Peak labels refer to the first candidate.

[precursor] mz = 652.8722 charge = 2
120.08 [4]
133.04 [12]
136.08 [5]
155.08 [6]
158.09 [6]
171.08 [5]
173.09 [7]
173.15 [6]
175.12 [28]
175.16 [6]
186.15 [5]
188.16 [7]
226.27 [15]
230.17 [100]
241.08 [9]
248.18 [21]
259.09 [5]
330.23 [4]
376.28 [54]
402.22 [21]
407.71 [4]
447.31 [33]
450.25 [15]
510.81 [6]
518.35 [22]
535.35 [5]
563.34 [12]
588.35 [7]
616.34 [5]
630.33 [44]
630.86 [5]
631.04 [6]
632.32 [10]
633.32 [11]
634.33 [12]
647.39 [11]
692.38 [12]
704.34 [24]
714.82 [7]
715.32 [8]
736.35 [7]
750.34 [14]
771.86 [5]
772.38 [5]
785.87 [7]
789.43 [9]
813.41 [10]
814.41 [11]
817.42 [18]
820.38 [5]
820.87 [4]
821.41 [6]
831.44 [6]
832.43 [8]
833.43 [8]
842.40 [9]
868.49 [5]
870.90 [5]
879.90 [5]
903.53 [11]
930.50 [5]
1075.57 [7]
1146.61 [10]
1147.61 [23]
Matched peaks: y1-NH3 (158.09); y1 (175.12); cleaved tag (230.17); b2 (402.22); b5 (704.34); a6 (789.43); b6 (817.42); y8 (903.53); b7 (930.50)
Best hit: [TMT6plex]-GDTSNIITVR (prob. 90%)
Modifications: a TMT 6/10/11-plex tag on the N-terminus
Chemical formula: C52[13C]4H98N15[15N]O19
Calculated mass: 1303.7299 Da
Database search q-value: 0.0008
Protein match: Threonine--tRNA ligase 2, cytoplasmic (TARS3, A2RTX5)
Protein's organism: Homo sapiens
Residues whose order the peaks leave open: G1-D2, T3-N5, T8-V9

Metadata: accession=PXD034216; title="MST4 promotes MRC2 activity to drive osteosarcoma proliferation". The sample was prepared from Homo sapiens. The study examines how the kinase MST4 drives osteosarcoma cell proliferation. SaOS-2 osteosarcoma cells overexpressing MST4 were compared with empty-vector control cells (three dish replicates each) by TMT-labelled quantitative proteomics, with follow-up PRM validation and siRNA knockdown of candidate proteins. Experimental condition: strain: SaOS-2; material: osteosarcoma cells; tmt mix: MST4 overexpression and empty vector control, three replicates each. Protein cleavage by trypsin. Instrument and fragmentation method: Orbitrap Fusion, HCD.